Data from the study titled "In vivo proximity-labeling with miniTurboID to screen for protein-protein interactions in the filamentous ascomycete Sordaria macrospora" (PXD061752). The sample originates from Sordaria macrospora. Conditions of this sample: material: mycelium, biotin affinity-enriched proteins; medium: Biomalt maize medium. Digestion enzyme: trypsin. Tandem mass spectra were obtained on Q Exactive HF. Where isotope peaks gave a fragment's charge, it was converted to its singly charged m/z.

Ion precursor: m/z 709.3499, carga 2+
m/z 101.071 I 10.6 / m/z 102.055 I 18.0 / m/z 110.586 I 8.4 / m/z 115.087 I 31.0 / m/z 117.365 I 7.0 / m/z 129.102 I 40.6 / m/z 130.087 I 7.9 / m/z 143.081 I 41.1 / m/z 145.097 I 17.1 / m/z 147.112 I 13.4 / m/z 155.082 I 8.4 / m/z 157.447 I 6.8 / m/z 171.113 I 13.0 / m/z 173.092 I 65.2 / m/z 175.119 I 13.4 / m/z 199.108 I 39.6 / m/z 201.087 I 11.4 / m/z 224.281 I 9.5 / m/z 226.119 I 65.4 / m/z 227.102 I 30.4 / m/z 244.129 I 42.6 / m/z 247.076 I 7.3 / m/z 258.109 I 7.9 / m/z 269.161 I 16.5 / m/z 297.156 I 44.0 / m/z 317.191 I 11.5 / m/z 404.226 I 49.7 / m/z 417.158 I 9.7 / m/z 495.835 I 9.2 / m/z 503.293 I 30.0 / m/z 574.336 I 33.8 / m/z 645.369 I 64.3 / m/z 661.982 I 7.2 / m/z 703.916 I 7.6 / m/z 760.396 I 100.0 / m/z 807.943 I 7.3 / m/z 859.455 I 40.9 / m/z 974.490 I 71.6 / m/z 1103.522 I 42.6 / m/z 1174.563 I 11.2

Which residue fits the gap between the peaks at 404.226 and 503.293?
Subtraction gives 99.067, which matches the residue mass of valine (V) (99.068).

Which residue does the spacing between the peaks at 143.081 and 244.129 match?
The separation is 101.048, consistent with threonine (T) at residue mass 101.048.

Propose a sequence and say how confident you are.
AATAEDVDAAVSAAR (99%)

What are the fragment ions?
y8+ = 760.396 | y10+ = 974.490 | b3-H2O+ = 226.119 | internal-AT = 173.092 | y7+ = 645.369 | y4+ = 404.226 | b4-H2O+ = 297.156 | b3+ = 244.129 | y11+ = 1103.522 | b2+ = 143.081 | y9+ = 859.455 | y6+ = 574.336 | a2+ = 115.087 | y5+ = 503.293 | imm E = 102.055 | internal-AT-CO = 145.097 | y1+ = 175.119 | internal-AV = 171.113 | y3+ = 317.191 | internal-AE = 201.087 | y12+ = 1174.563 | internal-TAED = 417.158 | internal-AT-H2O = 155.082 | internal-DAA = 258.109

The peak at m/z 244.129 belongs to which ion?
m/z 244.129: b3+, the first 3 residues (AAT), charge 1+.